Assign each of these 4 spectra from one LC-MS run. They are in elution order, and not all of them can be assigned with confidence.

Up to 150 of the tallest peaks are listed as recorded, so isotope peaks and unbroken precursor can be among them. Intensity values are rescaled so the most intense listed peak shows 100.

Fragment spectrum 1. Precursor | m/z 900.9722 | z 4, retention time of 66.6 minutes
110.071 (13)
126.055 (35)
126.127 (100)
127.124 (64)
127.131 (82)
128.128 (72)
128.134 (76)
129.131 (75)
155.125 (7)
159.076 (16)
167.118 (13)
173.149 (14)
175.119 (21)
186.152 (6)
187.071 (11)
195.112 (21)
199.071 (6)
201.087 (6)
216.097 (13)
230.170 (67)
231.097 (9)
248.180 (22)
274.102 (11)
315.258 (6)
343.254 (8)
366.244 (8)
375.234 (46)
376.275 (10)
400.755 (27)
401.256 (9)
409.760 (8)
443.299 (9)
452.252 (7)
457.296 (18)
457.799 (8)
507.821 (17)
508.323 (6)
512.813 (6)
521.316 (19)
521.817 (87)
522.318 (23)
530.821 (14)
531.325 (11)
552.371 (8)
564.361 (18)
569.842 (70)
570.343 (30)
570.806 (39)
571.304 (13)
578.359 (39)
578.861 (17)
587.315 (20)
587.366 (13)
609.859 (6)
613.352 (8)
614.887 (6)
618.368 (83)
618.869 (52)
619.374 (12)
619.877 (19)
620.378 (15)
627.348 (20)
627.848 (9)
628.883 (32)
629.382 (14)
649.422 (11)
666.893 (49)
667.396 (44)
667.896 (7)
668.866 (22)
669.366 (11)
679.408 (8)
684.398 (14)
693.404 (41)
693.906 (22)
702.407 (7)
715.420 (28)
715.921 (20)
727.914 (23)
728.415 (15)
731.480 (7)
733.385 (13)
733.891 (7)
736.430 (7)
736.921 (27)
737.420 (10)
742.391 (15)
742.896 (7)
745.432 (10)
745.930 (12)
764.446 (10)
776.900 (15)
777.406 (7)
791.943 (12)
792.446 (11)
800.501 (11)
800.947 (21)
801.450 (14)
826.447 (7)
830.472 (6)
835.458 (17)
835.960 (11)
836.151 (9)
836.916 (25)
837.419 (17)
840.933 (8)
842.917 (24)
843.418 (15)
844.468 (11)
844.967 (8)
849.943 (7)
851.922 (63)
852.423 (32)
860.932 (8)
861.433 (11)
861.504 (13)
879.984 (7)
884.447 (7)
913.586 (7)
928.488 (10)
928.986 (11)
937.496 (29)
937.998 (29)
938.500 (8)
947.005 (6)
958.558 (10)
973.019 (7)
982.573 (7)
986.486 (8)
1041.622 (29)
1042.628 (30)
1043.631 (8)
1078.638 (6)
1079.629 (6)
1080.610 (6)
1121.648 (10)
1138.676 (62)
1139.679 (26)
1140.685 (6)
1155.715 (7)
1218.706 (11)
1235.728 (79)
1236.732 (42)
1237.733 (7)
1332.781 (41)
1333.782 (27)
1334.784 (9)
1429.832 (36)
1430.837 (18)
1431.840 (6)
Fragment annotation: 126.13: reporter ion | 127.12: reporter ion | 127.13: reporter ion | 128.13: reporter ion | 128.13: reporter ion | 129.13: reporter ion | 159.08: internal SA | 167.12: internal PP-CO | 175.12: y1 | 187.07: internal AD | 195.11: internal PP | 201.09: internal AE | 216.10: internal SQ | 230.17: tag ion | 231.10: internal TE | 274.10: internal SAD | 366.24: b3²⁺ | 375.23: y3 | 400.76: b4-H3PO4²⁺ | 401.26: b4-H3PO4²⁺ 13C | 457.30: b5-H3PO4²⁺ | 457.80: b5-H3PO4²⁺ 13C | 521.32: y7²⁺ | 521.82: b6-H3PO4²⁺ | 522.32: b6-H3PO4²⁺ 13C | 552.37: internal PPK[TMT6plex] | 569.84: y8²⁺ | 570.34: internal K[TMT6plex]PD | 570.81: b6²⁺ | 571.30: b6²⁺ 13C | 578.36: b7-H3PO4²⁺ | 578.86: b7-H3PO4²⁺ 13C | 587.32: y5 | 609.86: y9-NH3²⁺ | 618.37: y9²⁺ | 618.87: y9²⁺ 13C | 619.37: y9²⁺ 13C2 | 627.35: b7²⁺ | 627.85: b7²⁺ 13C | 628.88: b8-H3PO4²⁺ | 629.38: b8-H3PO4²⁺ 13C | 649.42: internal PPPK[TMT6plex] | 666.89: y10²⁺ | 667.40: internal PK[TMT6plex]PD | 668.87: b8-H2O²⁺ | 669.37: b8-H2O²⁺ 13C | 693.40: b9-H3PO4²⁺ | 693.91: b9-H3PO4²⁺ 13C | 715.42: y11²⁺ | 715.92: y11²⁺ 13C | 731.48: b3 | 733.39: b9-H2O²⁺ | 733.89: b9-H2O²⁺ 13C | 736.92: b10-H3PO4²⁺ | 737.42: b10-H3PO4²⁺ 13C | 742.39: b9²⁺ | 742.90: b9²⁺ 13C | 764.45: internal PPK[TMT6plex]PD | 776.90: b10-H2O²⁺ | 777.41: b10-H2O²⁺ 13C | 800.50: b4-H3PO4 | 800.95: b11-H3PO4²⁺ | 801.45: b11-H3PO4²⁺ 13C | 840.93: b11-H2O²⁺ | 844.47: b12-H3PO4²⁺ | 844.97: b12-H3PO4²⁺ 13C | 849.94: b11²⁺ | 861.50: internal PPPK[TMT6plex]PD | 879.98: b13-H3PO4²⁺ | 884.45: b12-H2O²⁺ | 913.59: b5-H3PO4 | 937.50: b14-H3PO4²⁺ | 938.00: b14-H3PO4²⁺ 13C | 938.50: b14-H3PO4²⁺ 13C2 | 973.02: b15-H3PO4²⁺ | 986.49: b14²⁺ | 1041.62: y7 | 1042.63: b6-H3PO4 | 1043.63: b6-H3PO4 13C | 1121.65: y8-NH3 | 1138.68: y8 | 1139.68: y8 13C | 1140.69: y8 13C2 | 1155.72: b7-H3PO4 | 1218.71: y9-NH3 | 1235.73: y9 | 1236.73: y9 13C | 1237.73: y9 13C2 | 1332.78: y10 | 1333.78: y10 13C | 1334.78: y10 13C2 | 1429.83: y11 | 1430.84: y11 13C | 1431.84: y11 13C2
Proposed sequence: [TMT6plex]-SK[TMT6plex]GS[Phospho]LEITESQSADAEPPPPPK[TMT6plex]PDLSR
Estimated probability: 0.65
Not ruled out: [TMT6plex]-S[Phospho]K[TMT6plex]GSLEITESQSADAEPPPPPK[TMT6plex]PDLSR (confidence 0.35)
Same sequence; the site is what is uncertain.

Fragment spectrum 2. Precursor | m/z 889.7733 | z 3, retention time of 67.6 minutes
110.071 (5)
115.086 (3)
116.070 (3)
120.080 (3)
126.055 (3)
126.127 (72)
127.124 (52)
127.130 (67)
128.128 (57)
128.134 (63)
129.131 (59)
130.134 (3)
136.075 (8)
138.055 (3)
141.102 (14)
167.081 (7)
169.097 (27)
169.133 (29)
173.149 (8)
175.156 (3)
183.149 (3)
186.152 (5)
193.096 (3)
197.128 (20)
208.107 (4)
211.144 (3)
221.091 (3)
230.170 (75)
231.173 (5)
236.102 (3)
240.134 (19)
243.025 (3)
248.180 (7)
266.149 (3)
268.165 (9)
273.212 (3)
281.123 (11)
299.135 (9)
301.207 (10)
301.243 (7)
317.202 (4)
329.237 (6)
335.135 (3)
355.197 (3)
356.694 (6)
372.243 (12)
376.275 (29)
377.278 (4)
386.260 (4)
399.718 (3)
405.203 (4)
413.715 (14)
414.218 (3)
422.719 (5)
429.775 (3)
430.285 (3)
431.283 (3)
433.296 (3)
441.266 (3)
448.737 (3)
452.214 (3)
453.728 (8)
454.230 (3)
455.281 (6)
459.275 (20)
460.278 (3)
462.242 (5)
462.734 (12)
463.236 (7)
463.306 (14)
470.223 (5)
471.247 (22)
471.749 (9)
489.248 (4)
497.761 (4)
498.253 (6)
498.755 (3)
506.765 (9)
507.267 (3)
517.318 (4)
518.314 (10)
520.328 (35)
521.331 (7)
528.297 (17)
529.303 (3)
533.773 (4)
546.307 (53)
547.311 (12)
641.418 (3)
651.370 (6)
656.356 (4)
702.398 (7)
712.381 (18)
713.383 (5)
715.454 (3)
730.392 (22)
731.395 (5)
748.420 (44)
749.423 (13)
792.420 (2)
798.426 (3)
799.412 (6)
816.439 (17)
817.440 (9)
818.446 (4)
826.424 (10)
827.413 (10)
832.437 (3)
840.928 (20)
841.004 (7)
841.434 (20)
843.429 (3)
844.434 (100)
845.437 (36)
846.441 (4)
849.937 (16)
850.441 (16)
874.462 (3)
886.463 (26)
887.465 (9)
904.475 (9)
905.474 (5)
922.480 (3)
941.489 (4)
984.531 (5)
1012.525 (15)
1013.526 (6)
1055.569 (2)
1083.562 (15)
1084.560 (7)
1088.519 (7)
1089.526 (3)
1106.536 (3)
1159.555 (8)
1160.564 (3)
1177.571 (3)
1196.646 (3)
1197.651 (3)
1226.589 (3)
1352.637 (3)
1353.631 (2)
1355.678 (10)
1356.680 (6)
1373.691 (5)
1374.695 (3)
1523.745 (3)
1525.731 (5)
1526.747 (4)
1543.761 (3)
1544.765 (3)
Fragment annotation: 126.13: reporter ion | 127.12: reporter ion | 127.13: reporter ion | 128.13: reporter ion | 128.13: reporter ion | 129.13: reporter ion | 130.13: reporter ion | 141.10: internal PA-CO | 169.10: internal PA | 169.13: internal PV-CO | 183.15: internal LP-CO | 197.13: internal PV | 211.14: internal LP | 230.17: tag ion | 231.17: tag ion 13C | 240.13: internal PAA | 268.17: internal PVA | 273.21: a1 | 281.12: internal PSN-H2O | 299.14: internal PSN | 301.21: b1 | 355.20: internal PVAS | 372.24: b2 | 376.28: y1 | 377.28: y1 13C | 431.28: a3 | 441.27: b3-H2O | 459.28: b3 | 460.28: b3 13C | 463.31: y2 | 470.22: internal PVASD | 518.31: a4 | 520.33: y3 | 521.33: y3 13C | 528.30: b4-H2O | 529.30: b4-H2O 13C | 546.31: b4 | 547.31: b4 13C | 651.37: y4 | 702.40: a6 | 712.38: b6-H2O | 713.38: b6-H2O 13C | 730.39: b6 | 731.40: b6 13C | 748.42: y5 | 749.42: y5 13C | 816.44: a7 | 817.44: a7 13C | 818.45: a7 13C2 | 826.42: b7-H2O | 827.41: b7-NH3 | 844.43: b7 | 845.44: b7 13C | 846.44: b7 13C2 | 904.48: y7-H3PO4 | 905.47: y7-H3PO4 13C | 941.49: b8 | 984.53: a9 | 1012.53: b9 | 1013.53: b9 13C | 1055.57: a10 | 1083.56: b10 | 1084.56: b10 13C | 1106.54: y9-H3PO4 | 1177.57: y10-H3PO4 | 1196.65: b11 | 1197.65: b11 13C | 1373.69: y12-H3PO4 | 1374.70: y12-H3PO4 13C
Proposed sequence: [TMT6plex]-AASSPSNPAALPVASDSS[Phospho]PMGSK[TMT6plex]
Estimated probability: 0.55
Not ruled out: [TMT6plex]-AASSPSNPAALPVAS[Phospho]DSSPMGSK[TMT6plex] (confidence 0.25); [TMT6plex]-AASSPSNPAALPVASDS[Phospho]SPMGSK[TMT6plex] (confidence 0.15)
Same sequence; the site is what is uncertain.

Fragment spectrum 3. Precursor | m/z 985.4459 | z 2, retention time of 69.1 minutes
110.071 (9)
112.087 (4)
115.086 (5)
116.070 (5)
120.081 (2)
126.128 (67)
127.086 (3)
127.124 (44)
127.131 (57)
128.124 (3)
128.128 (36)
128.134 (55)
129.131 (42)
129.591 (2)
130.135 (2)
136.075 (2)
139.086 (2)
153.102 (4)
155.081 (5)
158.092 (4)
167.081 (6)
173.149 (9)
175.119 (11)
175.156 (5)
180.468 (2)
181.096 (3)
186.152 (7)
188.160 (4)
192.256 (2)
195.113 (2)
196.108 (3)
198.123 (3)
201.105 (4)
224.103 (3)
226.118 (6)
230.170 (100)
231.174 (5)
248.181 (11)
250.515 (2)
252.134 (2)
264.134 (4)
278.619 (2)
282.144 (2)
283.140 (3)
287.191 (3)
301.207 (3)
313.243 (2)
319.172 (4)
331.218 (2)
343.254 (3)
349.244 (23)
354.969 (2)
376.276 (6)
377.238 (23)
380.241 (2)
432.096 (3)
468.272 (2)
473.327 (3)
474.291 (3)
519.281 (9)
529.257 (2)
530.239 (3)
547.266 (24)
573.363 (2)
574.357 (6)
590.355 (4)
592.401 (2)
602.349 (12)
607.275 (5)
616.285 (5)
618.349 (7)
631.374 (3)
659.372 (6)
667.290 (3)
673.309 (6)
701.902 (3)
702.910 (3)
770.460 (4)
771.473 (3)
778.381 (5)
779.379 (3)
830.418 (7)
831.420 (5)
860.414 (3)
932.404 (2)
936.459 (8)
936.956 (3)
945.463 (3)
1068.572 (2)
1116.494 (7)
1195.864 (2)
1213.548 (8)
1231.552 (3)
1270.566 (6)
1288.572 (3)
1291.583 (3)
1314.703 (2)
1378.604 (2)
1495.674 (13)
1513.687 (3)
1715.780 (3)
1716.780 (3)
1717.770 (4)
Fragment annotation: 112.09: immonium R-NH3 | 120.08: immonium F | 126.13: reporter ion | 127.12: reporter ion | 127.13: reporter ion | 128.12: reporter ion | 128.13: reporter ion | 128.13: reporter ion | 129.13: reporter ion | 130.14: reporter ion | 158.09: y1-NH3 | 175.12: y1 | 230.17: tag ion | 231.17: tag ion 13C | 252.13: internal GPP | 264.13: internal PPS-H2O | 282.14: internal PPS | 283.14: internal PQG | 319.17: y3 | 349.24: a1 | 377.24: b1 | 474.29: b2 | 529.26: y5-H2O | 530.24: y5-NH3 | 547.27: y5 | 574.36: a3 | 602.35: b3 | 607.28: y12-H3PO4²⁺ | 616.29: y6-H3PO4 | 631.37: a4 | 659.37: b4 | 673.31: y7-H3PO4 | 932.40: y9-H3PO4 | 936.46: p-H3PO4²⁺ | 936.96: p-H3PO4²⁺ 13C | 1068.57: b8 | 1116.49: y11-H3PO4 | 1213.55: y12-H3PO4 | 1270.57: y13-H3PO4 | 1495.67: y15-H3PO4
Proposed sequence: [TMT6plex]-FPQGPPSQMGS[Phospho]PMGSR
Estimated probability: 0.99

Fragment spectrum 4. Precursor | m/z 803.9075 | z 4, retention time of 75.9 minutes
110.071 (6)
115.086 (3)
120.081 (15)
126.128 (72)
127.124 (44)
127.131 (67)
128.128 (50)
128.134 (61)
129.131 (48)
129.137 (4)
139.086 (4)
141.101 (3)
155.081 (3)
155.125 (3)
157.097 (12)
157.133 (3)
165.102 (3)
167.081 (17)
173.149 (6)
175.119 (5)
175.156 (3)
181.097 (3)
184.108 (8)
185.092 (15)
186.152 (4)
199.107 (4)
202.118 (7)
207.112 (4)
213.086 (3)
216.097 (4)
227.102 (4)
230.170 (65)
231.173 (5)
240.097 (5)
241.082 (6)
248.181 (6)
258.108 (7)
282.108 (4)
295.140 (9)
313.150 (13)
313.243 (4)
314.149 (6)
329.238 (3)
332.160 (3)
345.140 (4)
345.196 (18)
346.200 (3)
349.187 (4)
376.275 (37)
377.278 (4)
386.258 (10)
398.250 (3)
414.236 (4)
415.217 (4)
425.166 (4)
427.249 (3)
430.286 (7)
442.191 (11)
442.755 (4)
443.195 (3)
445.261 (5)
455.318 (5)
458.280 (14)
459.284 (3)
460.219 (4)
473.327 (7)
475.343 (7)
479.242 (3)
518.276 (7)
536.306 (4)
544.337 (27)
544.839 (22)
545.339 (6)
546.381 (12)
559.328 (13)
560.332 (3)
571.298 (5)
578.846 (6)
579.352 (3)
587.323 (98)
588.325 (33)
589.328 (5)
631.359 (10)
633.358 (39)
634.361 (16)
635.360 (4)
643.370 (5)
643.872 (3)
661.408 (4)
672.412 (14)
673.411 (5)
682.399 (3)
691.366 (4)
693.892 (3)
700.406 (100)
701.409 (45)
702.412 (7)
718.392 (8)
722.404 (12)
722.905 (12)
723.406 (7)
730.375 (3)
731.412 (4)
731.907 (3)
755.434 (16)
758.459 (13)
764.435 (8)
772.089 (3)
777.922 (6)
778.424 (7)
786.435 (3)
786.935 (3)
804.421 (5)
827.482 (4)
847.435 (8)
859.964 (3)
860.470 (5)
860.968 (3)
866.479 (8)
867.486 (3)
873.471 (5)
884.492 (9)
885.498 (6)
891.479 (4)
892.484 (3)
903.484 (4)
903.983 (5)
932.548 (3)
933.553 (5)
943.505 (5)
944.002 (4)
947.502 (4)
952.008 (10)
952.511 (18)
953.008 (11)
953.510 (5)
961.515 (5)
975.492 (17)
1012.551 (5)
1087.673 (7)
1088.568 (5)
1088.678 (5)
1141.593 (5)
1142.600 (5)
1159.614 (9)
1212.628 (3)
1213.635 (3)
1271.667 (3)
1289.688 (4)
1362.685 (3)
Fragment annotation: 120.08: immonium F | 126.13: reporter ion | 127.12: reporter ion | 127.13: reporter ion | 128.13: reporter ion | 128.13: reporter ion | 129.13: reporter ion | 129.14: reporter ion | 157.10: internal PS-CO | 167.08: internal PS-H2O | 185.09: internal PS | 216.10: internal SQ | 230.17: tag ion | 231.17: tag ion 13C | 240.10: internal QE-H2O | 258.11: internal QE | 295.14: internal PSQ-H2O | 313.15: internal PSQ | 314.15: internal PSF-H2O | 332.16: internal PSF | 345.14: internal SQE | 345.20: b1 | 346.20: b1 13C | 376.28: y1 | 377.28: y1 13C | 430.29: a2 | 442.19: internal PSQE | 443.20: internal PSQE 13C | 455.32: internal PK[TMT6plex] | 458.28: b2 | 459.28: b2 13C | 460.22: internal PSFQ | 536.31: y2 | 544.34: y5²⁺ | 544.84: y5²⁺ 13C | 545.34: y5²⁺ 13C2 | 559.33: a3 | 560.33: a3 13C | 578.85: y6-H3PO4²⁺ | 579.35: y6-H3PO4²⁺ 13C | 587.32: b3 | 588.33: b3 13C | 589.33: b3 13C2 | 633.36: y3 | 634.36: y3 13C | 635.36: y3 13C2 | 643.37: y7-H3PO4²⁺ | 643.87: y7-H3PO4²⁺ 13C | 672.41: a4 | 673.41: a4 13C | 682.40: b4-H2O | 693.89: y8-H3PO4²⁺ | 700.41: b4 | 701.41: b4 13C | 702.41: b4 13C2 | 722.40: y9-H3PO4²⁺ | 722.91: y9-H3PO4²⁺ 13C | 723.41: y9-H3PO4²⁺ 13C2 | 786.44: y10-H3PO4²⁺ | 786.94: y10-H3PO4²⁺ 13C | 859.96: y11-H3PO4²⁺ | 860.47: y11-H3PO4²⁺ 13C | 860.97: y11-H3PO4²⁺ 13C2 | 866.48: b6-H2O | 867.49: b6-H2O 13C | 884.49: b6 | 885.50: b6 13C | 903.48: y12-H3PO4²⁺ | 903.98: y12-H3PO4²⁺ 13C | 952.01: y13-H3PO4²⁺ | 952.51: y13-H3PO4²⁺ 13C | 953.01: y13-H3PO4²⁺ 13C2 | 953.51: y13-H3PO4²⁺ 13C3 | 1012.55: b7 | 1087.67: y5 | 1088.68: y5 13C | 1141.59: b8 | 1142.60: b8 13C | 1212.63: b9 | 1213.64: b9 13C
Proposed sequence: [TMT6plex]-DLELPSQEAPSFQGTES[Phospho]PK[TMT6plex]PC[Carbamidomethyl]K[TMT6plex]
Estimated probability: 0.99

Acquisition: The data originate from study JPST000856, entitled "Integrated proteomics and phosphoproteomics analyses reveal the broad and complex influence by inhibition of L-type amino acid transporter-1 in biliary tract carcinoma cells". The sample was sourced from Homo sapiens. Experimental condition: strain: HuCCT1; material: biliary tract cancer cells; extract: IMAC phosphopeptide enrichment. Protein digestion was performed with trypsin. Recorded on Q Exactive.